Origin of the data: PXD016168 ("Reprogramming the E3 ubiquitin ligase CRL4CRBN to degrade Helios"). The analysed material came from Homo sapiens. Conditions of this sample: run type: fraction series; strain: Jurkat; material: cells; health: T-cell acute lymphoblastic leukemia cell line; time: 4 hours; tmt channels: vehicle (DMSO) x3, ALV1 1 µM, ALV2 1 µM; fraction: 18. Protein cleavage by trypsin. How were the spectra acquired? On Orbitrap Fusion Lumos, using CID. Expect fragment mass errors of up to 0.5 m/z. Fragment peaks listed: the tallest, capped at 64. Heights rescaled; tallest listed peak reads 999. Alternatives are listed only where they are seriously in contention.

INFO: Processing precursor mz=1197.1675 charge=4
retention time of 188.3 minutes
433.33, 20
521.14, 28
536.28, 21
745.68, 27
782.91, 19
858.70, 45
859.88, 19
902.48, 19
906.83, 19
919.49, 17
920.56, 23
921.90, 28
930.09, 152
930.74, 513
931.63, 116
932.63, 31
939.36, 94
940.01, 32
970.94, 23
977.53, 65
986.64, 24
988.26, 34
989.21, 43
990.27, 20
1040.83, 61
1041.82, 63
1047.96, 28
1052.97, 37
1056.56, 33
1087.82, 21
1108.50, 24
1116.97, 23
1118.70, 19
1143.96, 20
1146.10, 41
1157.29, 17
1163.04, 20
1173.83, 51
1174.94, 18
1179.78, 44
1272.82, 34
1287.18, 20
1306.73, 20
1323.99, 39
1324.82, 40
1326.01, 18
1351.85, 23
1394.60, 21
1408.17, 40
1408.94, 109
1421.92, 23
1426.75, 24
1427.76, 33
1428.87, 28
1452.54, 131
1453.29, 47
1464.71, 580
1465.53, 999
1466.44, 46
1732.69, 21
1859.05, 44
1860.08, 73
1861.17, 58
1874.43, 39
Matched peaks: 1464.71 is b23²⁺ | 930.09 is y16²⁺ | 1040.83 is y8 | 1859.05 is y16 | 1408.17 is b22²⁺ | 1324.82 is y11 isotope | 1323.99 is y11 | 988.26 is b15²⁺ | 521.14 is y8²⁺ | 986.64 is y17²⁺ | 1421.92 is y12-NH3 | 1116.97 is b17²⁺ | 433.33 is y2
Peptide matches:
1. (+229.16)-VNLSQDLEHQLQNIIQELNLEILPPPEDPSVPVALNIGK(+229.16) (0.60)
Observed mass: 4784.641 Da